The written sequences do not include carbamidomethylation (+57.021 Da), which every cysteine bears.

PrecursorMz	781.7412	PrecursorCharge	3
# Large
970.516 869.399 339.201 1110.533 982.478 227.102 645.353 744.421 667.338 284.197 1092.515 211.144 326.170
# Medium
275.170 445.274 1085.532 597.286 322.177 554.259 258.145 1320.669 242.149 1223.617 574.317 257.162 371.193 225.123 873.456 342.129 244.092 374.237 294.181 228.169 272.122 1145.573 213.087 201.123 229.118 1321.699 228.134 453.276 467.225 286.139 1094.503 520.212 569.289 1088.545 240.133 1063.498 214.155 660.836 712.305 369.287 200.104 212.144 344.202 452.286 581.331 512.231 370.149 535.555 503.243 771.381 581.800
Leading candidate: IGIIQETFGEGLDPEVAEAVQK - 0.99
PTMs: none
Chemical formula: C104H167N25O36
Mass error: +0.5 ppm
Explained intensity: 38%
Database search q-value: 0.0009
Source protein: Glutamyl-tRNA(Gln) amidotransferase subunit A (gatA, B1XJG8)
Residues: 260-281
Order taken from the database: I1-I3, I4-E10, Q21-K22
Annotation: 244.09 = internal GEG; 257.16 = y2-H2O; 258.15 = y2-NH3; 272.12 = internal AEA; 275.17 = y2; 284.20 = b3; 286.14 = internal GLD; 326.17 = internal LDP; 342.13 = internal DPE; 371.19 = internal IQE; 374.24 = y3; 445.27 = y4; 574.32 = y5; 597.29 = internal PEVAEA; 645.35 = y6; 744.42 = y7; 873.46 = y8; 970.52 = y9; 1085.53 = y10; 1088.55 = b10; 1145.57 = b11

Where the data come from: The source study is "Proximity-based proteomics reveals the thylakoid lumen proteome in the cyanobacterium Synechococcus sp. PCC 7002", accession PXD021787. The study covers Synechococcus sp. and Picosynechococcus sp. PCC 7002. Experimental condition: strain: PCC 7002; material: cells; medium: A+ medium, 37 °C, continuous light; treatment: biotin-phenol 2.5 mM 30 min then H2O2 10 mM 1 min (APEX2 labelling); extract: streptavidin enrichment of biotinylated proteins, on-bead trypsin digest. The peptides come from proteins digested with trypsin. Acquisition instrument: Q Exactive HF-X. Note that fragments of known charge are reported as if singly charged.